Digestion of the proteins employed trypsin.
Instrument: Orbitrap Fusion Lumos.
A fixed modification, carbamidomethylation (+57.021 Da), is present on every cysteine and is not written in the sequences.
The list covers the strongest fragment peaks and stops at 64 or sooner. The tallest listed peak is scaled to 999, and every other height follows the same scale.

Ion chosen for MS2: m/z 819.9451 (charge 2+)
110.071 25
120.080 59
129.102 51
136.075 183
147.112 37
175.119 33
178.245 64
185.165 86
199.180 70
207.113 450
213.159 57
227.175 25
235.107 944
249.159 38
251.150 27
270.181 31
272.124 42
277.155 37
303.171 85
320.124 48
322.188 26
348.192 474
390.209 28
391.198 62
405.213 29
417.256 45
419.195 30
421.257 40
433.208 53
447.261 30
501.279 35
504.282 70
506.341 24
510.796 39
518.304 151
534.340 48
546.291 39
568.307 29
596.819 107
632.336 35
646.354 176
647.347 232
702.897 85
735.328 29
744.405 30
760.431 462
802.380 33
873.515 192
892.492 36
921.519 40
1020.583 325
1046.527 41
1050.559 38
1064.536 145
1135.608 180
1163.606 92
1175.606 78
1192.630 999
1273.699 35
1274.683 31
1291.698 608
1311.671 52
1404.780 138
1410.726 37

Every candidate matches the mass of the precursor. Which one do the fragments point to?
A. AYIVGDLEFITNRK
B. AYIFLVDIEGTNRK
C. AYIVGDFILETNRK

C, peptide AYIVGDFILETNRK. Matched b and y ions stand at 17 for A, 9 for B and 20 for C.

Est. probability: 0.99
Fragment matches: 1192.630 = y10, 235.107 = b2, 1291.698 = y11, 348.192 = b3, 760.431 = y6, 207.113 = a2, 1020.583 = y8, 647.347 = y5, 873.515 = y7, 136.075 = immonium Y, 1135.608 = y9, 646.354 = y11²⁺, 518.304 = y4, 1404.780 = y12, 596.819 = y10²⁺, 185.165 = internal IV-CO, 702.897 = y12²⁺, 1175.606 = y10-NH3, 504.282 = b5, 199.180 = internal IL-CO, 120.080 = immonium F, 213.159 = internal IV, 433.208 = internal GDFI, 129.102 = y1-H2O, 320.124 = internal GDF, 417.256 = y3, 272.124 = internal VGD, 510.796 = y8²⁺, 249.159 = internal YI-CO, 277.155 = internal YI, 147.112 = y1, 501.279 = y4-NH3, 1273.699 = y11-H2O, 1274.683 = y11-NH3, 270.181 = internal IVG, 447.261 = b4, 419.195 = internal VGDF, 568.307 = y9²⁺, 227.175 = internal IL